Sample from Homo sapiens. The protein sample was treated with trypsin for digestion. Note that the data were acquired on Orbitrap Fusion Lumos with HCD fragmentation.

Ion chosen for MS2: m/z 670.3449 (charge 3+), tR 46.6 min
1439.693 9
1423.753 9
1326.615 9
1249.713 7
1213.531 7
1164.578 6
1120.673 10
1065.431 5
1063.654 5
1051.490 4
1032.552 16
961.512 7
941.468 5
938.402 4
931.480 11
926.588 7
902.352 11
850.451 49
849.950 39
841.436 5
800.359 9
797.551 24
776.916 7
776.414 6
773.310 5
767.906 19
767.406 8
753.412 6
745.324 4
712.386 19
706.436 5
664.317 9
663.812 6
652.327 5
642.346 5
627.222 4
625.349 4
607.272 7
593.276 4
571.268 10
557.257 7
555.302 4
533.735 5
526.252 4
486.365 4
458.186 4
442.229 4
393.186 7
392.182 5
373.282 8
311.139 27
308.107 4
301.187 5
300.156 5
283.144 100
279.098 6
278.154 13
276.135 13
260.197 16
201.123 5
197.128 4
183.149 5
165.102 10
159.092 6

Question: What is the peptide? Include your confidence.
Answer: FYFQC[+71.0371]EGHEPTLLLIK, probable, 90%

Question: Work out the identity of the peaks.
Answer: 260.197 (y_2) | 276.135 (internal FQ) | 283.144 (a_2) | 311.139 (b_2) | 373.282 (y_3) | 486.365 (y_4) | 712.386 (y_12(2+)) | 767.406 (y_13-H2O(2+)) | 767.906 (y_13-NH3(2+)) | 776.414 (y_13(2+)) | 776.916 (y_13(2+) isotope) | 797.551 (y_7) | 841.436 (y_14-NH3(2+)) | 849.950 (y_14(2+)) | 850.451 (y_14(2+) isotope) | 926.588 (y_8) | 931.480 (y_15(2+)) | 1063.654 (y_9) | 1065.431 (b_8-H2O) | 1120.673 (y_10) | 1249.713 (y_11) | 1423.753 (y_12)

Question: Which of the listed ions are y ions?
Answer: y2, y3, y4, y7, y8, y9, y10, y11, y12, y13, y14 and y15.

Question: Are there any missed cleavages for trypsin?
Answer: Missed sites: 0.

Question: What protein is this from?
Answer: TBC1 domain family member 24 (TBC1D24, Q9ULP9), residues 382 to 397.